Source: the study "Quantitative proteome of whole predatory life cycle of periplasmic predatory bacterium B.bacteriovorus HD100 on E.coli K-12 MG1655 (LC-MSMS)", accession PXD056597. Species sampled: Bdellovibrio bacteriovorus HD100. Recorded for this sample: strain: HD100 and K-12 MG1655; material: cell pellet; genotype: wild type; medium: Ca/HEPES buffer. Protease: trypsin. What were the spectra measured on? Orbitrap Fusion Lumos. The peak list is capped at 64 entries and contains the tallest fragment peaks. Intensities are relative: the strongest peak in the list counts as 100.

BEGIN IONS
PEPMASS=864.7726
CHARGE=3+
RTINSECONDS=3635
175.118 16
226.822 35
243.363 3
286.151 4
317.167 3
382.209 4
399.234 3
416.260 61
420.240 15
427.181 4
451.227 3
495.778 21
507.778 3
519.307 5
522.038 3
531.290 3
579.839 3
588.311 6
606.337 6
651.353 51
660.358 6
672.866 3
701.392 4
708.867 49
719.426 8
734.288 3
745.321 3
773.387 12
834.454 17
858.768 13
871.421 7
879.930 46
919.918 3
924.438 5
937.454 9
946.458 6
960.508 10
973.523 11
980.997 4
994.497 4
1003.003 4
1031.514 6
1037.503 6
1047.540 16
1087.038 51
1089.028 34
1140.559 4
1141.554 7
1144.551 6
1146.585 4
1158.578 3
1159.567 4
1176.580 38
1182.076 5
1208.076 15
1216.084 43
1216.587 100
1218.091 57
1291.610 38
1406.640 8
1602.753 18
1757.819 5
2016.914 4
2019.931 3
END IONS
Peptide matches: {"[+304.2071]-DVSLDRPVDDESGTTLGDLQR": "99%"}
Theoretical neutral mass: 2591.2999 Da
Precursor mass error: -1.5 ppm
Intensity explained: 65%
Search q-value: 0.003
Protein's organism: Bdellovibrio bacteriovorus
Order not fixed by the main ion series: P7-V8, G13-T15, L19-Q20
Fragment ions: 175.118: y1; 286.151: y2-NH3; 399.234: y3-NH3; 416.260: y3; 420.240: b1; 427.181: internal PVDD; 495.778: b6²⁺; 519.307: b2; 531.290: y4; 588.311: y5; 606.337: b3; 651.353: b9²⁺; 701.392: y6; 708.867: b10²⁺; 719.426: b4; 773.387: b11²⁺; 834.454: b5; 858.768: parent-H2O³⁺; 871.421: y16-NH3²⁺; 879.930: y16²⁺; 937.454: y17²⁺; 946.458: b15²⁺; 960.508: y9; 973.523: b6-NH3; 994.497: b16-NH3²⁺; 1003.003: b16²⁺; 1031.514: b17²⁺; 1037.503: y19²⁺; 1047.540: y10; 1087.038: y20²⁺; 1089.028: b18²⁺; 1158.578: y11-H2O; 1159.567: y11-NH3; 1176.580: y11; 1291.610: y12; 1406.640: y13; 1602.753: y15